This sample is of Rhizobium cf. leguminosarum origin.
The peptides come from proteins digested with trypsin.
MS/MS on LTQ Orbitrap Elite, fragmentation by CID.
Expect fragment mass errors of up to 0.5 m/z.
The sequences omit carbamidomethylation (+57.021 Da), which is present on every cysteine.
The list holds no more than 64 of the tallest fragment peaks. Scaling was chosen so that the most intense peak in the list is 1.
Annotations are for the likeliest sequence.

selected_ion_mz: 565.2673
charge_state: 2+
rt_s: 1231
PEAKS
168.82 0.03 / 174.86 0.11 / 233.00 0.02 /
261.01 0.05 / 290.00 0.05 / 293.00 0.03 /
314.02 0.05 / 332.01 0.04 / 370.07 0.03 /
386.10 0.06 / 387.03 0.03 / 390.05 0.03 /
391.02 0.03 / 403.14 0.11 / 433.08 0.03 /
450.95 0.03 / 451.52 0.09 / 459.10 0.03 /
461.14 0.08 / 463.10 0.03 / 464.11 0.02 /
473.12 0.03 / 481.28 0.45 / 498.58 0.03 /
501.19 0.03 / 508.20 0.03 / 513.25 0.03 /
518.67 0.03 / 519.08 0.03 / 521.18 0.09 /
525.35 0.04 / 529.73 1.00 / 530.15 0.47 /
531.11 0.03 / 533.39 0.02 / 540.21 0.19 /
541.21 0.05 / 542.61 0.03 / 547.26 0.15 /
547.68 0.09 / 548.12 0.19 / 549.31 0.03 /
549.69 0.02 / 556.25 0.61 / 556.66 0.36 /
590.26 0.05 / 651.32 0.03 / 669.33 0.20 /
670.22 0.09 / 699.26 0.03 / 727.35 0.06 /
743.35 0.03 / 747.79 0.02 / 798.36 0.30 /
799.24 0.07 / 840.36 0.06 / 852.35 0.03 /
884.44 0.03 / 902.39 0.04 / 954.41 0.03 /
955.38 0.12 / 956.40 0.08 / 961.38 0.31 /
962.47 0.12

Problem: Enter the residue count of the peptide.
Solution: Residues: 9.

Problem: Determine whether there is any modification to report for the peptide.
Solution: Negative.

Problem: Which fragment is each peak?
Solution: [(403.14, "y3 +IDR"), (540.21, "y4 +H"), (669.33, "y5 +E"), (798.36, "y6 +E"), (961.38, "y7 +Y"), (481.28, "y7++"), (529.73, "y8++ +P"), (461.14, "b4"), (590.26, "b5 +E"), (727.35, "b6 +H"), (840.36, "b7 +I"), (955.38, "b8 +D"), (651.32, "y5-H2O"), (314.02, "b3-H2O"), (699.26, "a6"), (556.25, "precursor-H2O++"), (541.21, "y4 isotope"), (670.22, "y5 isotope"), (799.24, "y6 isotope"), (956.40, "b8 isotope"), (962.47, "y7 isotope")]

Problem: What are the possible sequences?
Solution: APYEEHIDR
Certainty: 0.99

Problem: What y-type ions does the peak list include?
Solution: y3, y4, y5, y6, y7 and y8.

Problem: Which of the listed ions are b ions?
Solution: b4, b5, b6, b7 and b8.

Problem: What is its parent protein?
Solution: Glycosyl transferase (A4A59_20075, A0A154IHR3, Rhizobium leguminosarum), residues 512 to 520; it is shared, with other genes numbering 20.

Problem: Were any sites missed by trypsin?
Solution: No missed sites.